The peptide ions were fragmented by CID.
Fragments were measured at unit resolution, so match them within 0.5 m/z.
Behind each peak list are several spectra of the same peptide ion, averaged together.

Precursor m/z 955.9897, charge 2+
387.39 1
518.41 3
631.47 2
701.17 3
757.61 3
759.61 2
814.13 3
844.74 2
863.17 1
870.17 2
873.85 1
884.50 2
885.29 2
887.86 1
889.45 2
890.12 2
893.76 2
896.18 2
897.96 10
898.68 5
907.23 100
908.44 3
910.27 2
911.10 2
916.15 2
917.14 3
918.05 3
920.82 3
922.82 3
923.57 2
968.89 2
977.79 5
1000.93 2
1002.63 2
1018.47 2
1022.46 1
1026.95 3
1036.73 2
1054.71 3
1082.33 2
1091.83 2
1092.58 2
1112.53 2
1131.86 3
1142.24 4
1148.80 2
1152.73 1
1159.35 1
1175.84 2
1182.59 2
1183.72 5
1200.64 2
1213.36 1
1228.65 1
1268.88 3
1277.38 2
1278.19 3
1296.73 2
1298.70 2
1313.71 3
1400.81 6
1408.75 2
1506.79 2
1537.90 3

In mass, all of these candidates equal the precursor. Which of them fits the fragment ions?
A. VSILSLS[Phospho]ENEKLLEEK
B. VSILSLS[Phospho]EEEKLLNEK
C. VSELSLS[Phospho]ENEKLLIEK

The answer is A.

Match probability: 90%
Alternatives: VSILS[Phospho]LSENEKLLEEK, probability 5%
Interpreted peaks, taking the likeliest candidate: 518.41 (y4); 631.47 (y5); 757.61 (y13-H3PO4++); 814.13 (y14-H3PO4++); 907.23 (parent-H3PO4++); 1054.71 (b10-H3PO4); 1182.59 (b11-H3PO4); 1200.64 (y10-H3PO4); 1313.71 (y11-H3PO4); 1400.81 (y12-H3PO4); 1408.75 (b13-H3PO4); 1537.90 (b14-H3PO4)